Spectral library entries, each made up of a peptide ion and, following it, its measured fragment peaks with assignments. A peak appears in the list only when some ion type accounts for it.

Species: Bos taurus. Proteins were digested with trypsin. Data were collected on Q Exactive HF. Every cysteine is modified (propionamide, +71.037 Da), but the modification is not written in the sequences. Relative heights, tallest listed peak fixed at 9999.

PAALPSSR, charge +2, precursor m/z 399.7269
- 70.066 [9999] = imm. P
- 86.097 [1114] = imm. L/I
- 141.102 [4836] = a(2)
- 169.097 [4846] = b(2)
- 175.118 [1210] = y(1)
- 185.093 [246] = internal PS
- 240.134 [6567] = b(3)
- 325.222 [1175] = a(4)
- 353.218 [675] = b(4)
- 428.224 [301] = y(4)-H2O
- 429.208 [862] = y(4)-NH3
- 446.235 [6606] = y(4)
- 559.315 [1138] = y(5)
- 630.354 [3750] = y(6)
- 701.393 [2412] = y(7)
Probability: 0.99

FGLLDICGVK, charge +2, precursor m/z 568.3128
- 84.081 [651] = imm. K-NH3
- 86.097 [9999] = imm. L/I
- 120.081 [6537] = imm. F
- 129.102 [1053] = y(1)-H2O
- 130.086 [510] = y(1)-NH3
- 143.118 [601] = internal GL-CO
- 147.112 [848] = y(1)
- 171.113 [436] = internal GL
- 177.102 [945] = a(2)
- 205.097 [2768] = b(2)
- 303.201 [635] = y(3)
- 318.181 [1721] = b(3)
- 331.143 [465] = internal CGV
- 342.201 [345] = internal LLD
- 477.247 [1277] = y(4)
- 590.332 [1058] = y(5)
- 705.361 [3381] = y(6)
- 818.445 [2776] = y(7)
- 988.539 [1377] = y(9)
Probability: 0.99